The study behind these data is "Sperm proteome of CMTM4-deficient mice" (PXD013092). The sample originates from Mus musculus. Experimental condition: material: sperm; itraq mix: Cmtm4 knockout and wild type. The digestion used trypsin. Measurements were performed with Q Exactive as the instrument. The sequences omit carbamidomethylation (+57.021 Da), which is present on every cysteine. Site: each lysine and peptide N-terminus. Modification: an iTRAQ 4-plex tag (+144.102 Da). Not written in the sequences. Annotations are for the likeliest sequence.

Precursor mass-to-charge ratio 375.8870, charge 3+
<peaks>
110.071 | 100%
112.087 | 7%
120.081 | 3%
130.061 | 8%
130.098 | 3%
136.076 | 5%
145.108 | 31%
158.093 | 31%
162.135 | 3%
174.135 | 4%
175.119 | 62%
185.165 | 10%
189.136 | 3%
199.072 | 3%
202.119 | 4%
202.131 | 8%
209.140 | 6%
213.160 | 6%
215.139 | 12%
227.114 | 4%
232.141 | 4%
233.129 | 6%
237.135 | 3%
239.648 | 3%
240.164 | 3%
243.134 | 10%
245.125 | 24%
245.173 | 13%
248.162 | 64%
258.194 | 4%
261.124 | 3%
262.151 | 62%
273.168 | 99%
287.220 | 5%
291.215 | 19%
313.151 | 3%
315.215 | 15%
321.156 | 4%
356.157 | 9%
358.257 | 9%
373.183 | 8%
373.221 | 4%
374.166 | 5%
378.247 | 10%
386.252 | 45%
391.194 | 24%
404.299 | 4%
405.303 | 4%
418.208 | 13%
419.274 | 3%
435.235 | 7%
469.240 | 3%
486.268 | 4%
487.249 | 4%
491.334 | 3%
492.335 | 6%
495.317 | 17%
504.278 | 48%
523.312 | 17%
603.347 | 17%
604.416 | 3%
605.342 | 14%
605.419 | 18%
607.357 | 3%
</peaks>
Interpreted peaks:
y1+	175.119
y2+	262.151
y3+	391.194
y4+	504.278
y5+	603.347
b1+	273.168
b2+	386.252
b3+	523.312
y1-NH3+	158.093
y2-NH3+	245.125
y3-H2O+	373.183
y3-NH3+	374.166
y4-H2O+	486.268
y4-NH3+	487.249
a1+	245.173
a2+	358.257
a3+	495.317
internal VL-CO	185.165
internal HV-CO	209.140
internal VL	213.160
internal LE-CO	215.139
internal HV	237.135
internal LE	243.134
H immonium	110.071
R-NH3 immonium	112.087
intact tag	145.108
First choice: QIHVLESR - firm, 99%
Modifications: only the fixed ones
Chemical formula: C46[13C]3H84N15[15N]O14
Calculated mass: 1124.6424 Da
Cleavages seen: 7 of 7
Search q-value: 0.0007
From protein: Coiled-coil domain-containing protein 63 (Ccdc63, Q8CDV6)
Location: 150-157
Organism: Mus musculus
Neutral mass: 1124.639 Da